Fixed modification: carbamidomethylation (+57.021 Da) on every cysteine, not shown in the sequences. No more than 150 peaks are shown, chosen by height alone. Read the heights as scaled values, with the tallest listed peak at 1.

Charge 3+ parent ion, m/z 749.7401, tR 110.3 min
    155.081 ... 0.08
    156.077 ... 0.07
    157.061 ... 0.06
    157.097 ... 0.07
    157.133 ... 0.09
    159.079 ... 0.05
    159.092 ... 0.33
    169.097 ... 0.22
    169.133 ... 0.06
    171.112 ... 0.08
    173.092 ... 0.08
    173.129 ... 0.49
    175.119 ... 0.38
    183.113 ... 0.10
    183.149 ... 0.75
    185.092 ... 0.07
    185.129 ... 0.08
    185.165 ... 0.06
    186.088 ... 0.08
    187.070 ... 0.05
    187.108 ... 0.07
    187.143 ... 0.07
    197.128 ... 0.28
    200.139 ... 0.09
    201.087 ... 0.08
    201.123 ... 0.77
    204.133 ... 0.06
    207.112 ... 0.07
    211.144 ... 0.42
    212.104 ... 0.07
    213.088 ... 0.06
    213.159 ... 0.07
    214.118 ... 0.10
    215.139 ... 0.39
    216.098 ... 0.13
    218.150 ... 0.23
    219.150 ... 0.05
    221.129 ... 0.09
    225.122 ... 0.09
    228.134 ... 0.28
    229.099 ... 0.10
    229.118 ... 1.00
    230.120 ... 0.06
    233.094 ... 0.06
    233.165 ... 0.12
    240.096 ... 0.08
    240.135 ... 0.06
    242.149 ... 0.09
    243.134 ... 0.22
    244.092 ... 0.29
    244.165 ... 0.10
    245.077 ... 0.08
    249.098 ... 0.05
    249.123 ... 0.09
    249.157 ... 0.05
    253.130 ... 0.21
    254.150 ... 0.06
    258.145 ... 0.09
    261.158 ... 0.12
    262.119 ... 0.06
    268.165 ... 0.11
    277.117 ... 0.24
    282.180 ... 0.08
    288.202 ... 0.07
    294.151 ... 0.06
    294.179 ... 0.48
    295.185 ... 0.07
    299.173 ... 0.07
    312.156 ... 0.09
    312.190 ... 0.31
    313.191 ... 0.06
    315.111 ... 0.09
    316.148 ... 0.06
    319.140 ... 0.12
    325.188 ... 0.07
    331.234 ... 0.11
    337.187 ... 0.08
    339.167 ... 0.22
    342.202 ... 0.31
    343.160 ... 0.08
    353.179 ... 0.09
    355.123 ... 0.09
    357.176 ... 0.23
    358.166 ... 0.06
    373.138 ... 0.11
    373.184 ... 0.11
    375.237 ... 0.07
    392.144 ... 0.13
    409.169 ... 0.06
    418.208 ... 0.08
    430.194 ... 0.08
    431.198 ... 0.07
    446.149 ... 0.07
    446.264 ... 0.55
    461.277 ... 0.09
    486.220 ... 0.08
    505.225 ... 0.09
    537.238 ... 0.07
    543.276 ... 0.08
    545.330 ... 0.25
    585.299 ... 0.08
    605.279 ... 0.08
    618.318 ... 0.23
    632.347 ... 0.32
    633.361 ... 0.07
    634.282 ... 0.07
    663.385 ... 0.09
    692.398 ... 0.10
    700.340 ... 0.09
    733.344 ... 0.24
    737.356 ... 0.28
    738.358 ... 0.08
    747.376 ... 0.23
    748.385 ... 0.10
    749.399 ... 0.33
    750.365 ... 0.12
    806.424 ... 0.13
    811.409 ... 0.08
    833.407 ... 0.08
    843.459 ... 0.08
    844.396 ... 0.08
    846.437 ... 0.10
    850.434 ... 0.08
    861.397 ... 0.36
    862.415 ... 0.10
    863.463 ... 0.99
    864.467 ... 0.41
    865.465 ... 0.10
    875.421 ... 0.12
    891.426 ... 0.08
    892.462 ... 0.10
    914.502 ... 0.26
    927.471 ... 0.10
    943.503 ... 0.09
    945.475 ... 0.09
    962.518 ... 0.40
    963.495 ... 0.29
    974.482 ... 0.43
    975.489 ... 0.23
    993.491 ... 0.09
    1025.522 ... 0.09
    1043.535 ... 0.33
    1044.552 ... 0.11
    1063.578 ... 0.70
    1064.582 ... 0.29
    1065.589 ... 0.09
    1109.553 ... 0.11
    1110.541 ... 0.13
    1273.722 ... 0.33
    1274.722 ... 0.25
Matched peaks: 218.150: y2 +AK; 331.234: y3 +L; 446.264: y4 +D; 545.330: y5 +V; 692.398: y6 +F; 863.463: y8 +GN; 1063.578: y10 +TV; 1273.722: y12 +PI; 229.118: b2 +VE; 342.202: b3 +L; 618.318: b5 +FE; 733.344: b6 +D; 861.397: b7 +Q; 974.482: b8 +L; 200.139: y2-H2O; 846.437: y8-NH3; 201.123: a2; 833.407: a7; 240.135: int. TVG-H2O; 258.145: int. TVG; 294.179: int. PIT-H2O; 312.190: int. PIT; 319.140: int. GNF; 355.123: int. EDQ-H2O; 357.176: int. DQL; 373.138: int. EDQ; 392.144: int. FED; 418.208: int. VGNF; 486.220: int. EDQL; 230.120: b2 13C; 295.185: int. PIT-H2O 13C; 313.191: int. PIT 13C; 864.467: y8 13C; 865.465: y8 13C2; 975.489: b8 13C; 1064.582: y10 13C; 1065.589: y10 13C2; 1274.722: y12 13C
Match: VELFEDQLPITVGNFVDLAK
Assignment confidence: 0.90
PTMs: none | Elemental formula: C104H163N23O32 | Calculated mass: 2246.1835 Da | Mass error: +6.7 ppm | Explained intensity: 41% | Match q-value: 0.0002 | Protein: Peptidyl-prolyl cis-trans isomerase (PANT1444_LOCUS16962, A0A6T7TC19) | Position in protein: 49-68 | Taxon: Phaeocystis antarctica | Observed mass: 2246.198 Da | Order taken from the database: V1-E2, F4-E5, P9-I10, T11-V12, G13-N14, A19-K20

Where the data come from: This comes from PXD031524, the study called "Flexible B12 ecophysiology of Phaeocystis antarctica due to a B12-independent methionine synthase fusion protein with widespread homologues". Sample origin: Phaeocystis antarctica. The digesting enzyme was trypsin. Tandem mass spectra were obtained on Q Exactive.